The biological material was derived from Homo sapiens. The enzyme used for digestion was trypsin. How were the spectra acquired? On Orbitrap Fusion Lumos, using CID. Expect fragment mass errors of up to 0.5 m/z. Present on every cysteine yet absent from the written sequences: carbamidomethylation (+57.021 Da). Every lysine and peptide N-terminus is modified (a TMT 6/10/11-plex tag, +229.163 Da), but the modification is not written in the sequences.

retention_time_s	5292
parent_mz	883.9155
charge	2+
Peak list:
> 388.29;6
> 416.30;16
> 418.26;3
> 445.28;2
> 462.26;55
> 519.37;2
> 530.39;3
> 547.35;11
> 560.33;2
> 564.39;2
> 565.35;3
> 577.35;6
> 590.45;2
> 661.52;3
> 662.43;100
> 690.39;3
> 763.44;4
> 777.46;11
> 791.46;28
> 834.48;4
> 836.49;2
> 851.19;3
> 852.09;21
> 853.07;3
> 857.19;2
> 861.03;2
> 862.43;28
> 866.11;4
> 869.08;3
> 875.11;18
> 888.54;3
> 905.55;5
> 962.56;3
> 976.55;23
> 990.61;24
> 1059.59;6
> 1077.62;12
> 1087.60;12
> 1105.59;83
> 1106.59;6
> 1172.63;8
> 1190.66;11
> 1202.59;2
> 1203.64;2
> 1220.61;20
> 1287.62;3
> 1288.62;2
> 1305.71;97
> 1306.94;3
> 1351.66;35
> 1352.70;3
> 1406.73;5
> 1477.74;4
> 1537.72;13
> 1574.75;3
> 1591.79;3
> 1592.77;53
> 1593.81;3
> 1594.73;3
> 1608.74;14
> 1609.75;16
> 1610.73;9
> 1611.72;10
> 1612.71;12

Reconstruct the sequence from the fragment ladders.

Precursor: m/z 883.9155; charge: 2+; neutral mass: 1765.816 Da.

y fragments, read from the C-terminus, starting with one water and one proton (19.018):
y ion 462.26: +443.24 = an open gap
y ion 577.35: +115.09 = D
y ion 690.39: +113.04 = L/I
y ion 777.46: +87.07 = S
y ion 905.55: +128.09 = Q
y ion 976.55: +71.00 = A
y ion 1105.59: +129.04 = E
y ion 1220.61: +115.02 = D
y ion 1351.66: +131.05 = M
Subtract the last y ion from the whole peptide (MH+): 415.16 = W with the terminal +229.16

b series read N-terminus first; origin at a proton (1.007):
b1 416.30: +415.29 = W with the terminal +229.16
b2 547.35: +131.05 = M
b3 662.43: +115.08 = D
b4 791.46: +129.03 = E
b5 862.43: +70.97 = A
b6 990.61: +128.18 = Q
b7 1077.62: +87.01 = S
b8 1190.66: +113.04 = L/I
b9 1305.71: +115.05 = D
b10 1406.73: +101.02 = T
b11 1477.74: +71.01 = A
b12 1592.77: +115.03 = D
Mass difference, last b ion to MH+ minus H2O: 156.04 = R

The matching peptide is WMDEAQSLDTADR; 1765.814 Da is its calculated mass. The steps do not tell L from I, so the letters chosen there are not shown by the ladders.

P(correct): 0.99
Marked peaks: y(4) at 462.26, y(5) at 577.35, y(6) at 690.39, y(7) at 777.46, y(8) at 905.55, y(9) at 976.55, y(10) at 1105.59, y(11) at 1220.61, y(12) at 1351.66, b(1) at 416.30, b(2) at 547.35, b(3) at 662.43, b(4) at 791.46, b(5) at 862.43, b(6) at 990.61, b(7) at 1077.62, b(8) at 1190.66, b(9) at 1305.71, b(10) at 1406.73, b(11) at 1477.74, b(12) at 1592.77, y(4)-NH3 at 445.28, y(5)-NH3 at 560.33, y(8)-NH3 at 888.54, y(10)-H2O at 1087.60, y(11)-H2O at 1202.59, b(2)-NH3 at 530.39, b(7)-H2O at 1059.59, b(8)-H2O at 1172.63, b(9)-H2O at 1287.62, b(12)-H2O at 1574.75, a(1) at 388.29, a(2) at 519.37, a(4) at 763.44, a(5) at 834.48, a(6) at 962.56, prec-H2O++ at 875.11, y(10) isotope at 1106.59, y(12) isotope at 1352.70, b(12) isotope at 1593.81